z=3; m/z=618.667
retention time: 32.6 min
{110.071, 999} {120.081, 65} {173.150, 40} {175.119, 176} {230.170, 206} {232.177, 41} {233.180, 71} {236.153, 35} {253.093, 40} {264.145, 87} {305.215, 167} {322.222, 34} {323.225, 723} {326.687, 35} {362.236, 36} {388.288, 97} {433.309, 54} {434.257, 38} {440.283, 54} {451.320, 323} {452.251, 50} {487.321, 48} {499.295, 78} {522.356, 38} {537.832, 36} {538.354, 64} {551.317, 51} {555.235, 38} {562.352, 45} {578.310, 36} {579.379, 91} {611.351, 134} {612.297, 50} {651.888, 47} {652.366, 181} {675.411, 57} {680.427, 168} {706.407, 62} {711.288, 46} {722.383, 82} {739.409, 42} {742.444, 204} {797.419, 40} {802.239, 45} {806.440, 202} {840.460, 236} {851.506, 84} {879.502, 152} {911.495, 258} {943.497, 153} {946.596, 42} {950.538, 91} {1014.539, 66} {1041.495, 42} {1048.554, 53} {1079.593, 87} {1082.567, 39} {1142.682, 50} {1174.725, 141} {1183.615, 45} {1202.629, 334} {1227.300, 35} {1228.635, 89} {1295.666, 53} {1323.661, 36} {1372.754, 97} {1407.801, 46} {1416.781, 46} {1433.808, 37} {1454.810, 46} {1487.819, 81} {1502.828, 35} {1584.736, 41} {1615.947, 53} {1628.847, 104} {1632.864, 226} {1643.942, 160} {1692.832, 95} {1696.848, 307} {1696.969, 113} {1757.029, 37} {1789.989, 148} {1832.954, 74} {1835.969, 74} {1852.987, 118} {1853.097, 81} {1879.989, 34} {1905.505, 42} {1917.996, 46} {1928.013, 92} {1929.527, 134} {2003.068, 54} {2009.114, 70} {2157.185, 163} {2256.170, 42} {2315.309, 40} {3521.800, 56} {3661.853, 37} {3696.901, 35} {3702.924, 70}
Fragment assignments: 110.071 = Imm-H, 305.215 = cleaved tag, 433.309 = y1-H2O, 451.320 = y1, 452.251 = b1, 487.321 = b2-CH4SO, 551.317 = b2, 562.352 = y2-NH3, 579.379 = y2, 652.366 = b3, 680.427 = y3, 742.444 = b5-CH4SO, 806.440 = b5, 840.460 = y4, 879.502 = b6-CH4SO, 911.495 = y5, 943.497 = b6, 950.538 = b7-CH4SO, 1014.539 = b7, 1048.554 = y6, 1202.629 = y8
Interpretation: (tmtpro)-M(ox)VTPGHAC(cam)TQK(tmtpro), very high, 99%
Elemental formula: C66[13C]14H134N18[15N]4O23S2 | Theoretical neutral mass: 1852.9785 Da | Explained intensity: 38% | Backbone bonds with an ion: 9 of 10 | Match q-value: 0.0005 | Observed mass: 1852.979 Da

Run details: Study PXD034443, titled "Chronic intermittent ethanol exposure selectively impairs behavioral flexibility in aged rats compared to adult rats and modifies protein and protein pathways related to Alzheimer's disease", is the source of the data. This sample is of Rattus norvegicus origin. The protease used was trypsin. The data come from Q Exactive HF.